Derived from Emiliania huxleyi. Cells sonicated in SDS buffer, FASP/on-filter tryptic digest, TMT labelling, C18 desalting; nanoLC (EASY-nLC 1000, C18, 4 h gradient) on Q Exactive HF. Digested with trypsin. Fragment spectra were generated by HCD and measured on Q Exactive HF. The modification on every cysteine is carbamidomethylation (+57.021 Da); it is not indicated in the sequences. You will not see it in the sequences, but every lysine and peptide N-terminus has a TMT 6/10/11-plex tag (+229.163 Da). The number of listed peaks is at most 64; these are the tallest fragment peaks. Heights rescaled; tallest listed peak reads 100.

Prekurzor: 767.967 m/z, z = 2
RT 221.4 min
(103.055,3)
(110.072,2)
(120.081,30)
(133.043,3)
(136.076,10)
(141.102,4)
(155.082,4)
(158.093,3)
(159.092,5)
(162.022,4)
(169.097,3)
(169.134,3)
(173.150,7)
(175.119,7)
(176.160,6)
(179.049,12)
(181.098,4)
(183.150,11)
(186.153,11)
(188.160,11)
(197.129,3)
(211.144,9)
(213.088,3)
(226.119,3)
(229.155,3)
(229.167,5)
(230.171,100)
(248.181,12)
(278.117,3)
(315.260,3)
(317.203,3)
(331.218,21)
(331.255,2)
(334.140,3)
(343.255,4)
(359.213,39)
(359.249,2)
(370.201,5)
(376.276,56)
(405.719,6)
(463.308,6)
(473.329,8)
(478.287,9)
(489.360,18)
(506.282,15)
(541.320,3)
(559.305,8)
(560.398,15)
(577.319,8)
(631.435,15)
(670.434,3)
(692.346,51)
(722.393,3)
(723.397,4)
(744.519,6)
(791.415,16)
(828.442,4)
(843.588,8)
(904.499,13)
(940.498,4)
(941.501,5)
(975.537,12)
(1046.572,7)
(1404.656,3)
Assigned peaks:
230.171  whole tag
376.276  y1
692.346  b4
359.213  b1
120.081  imm. F
331.218  a1
489.360  y2
791.415  b5
560.398  y3
506.282  b2
631.435  y4
904.499  b6
975.537  b7
478.287  a2
577.319  b3
559.305  b3-H2O
843.588  y6
1046.572  b8
744.519  y5
334.140  int(FAD)
359.249  y1-NH3
Likeliest peptide: EFADVLAALK - 99%
Modified residues: only the fixed ones
Chemical formula: C66[13C]8H121N13[15N]2O19
Calculated monoisotopic mass: 1533.9172 Da
Share of listed intensity explained: 68%
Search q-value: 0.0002
Stretches of unproven order: none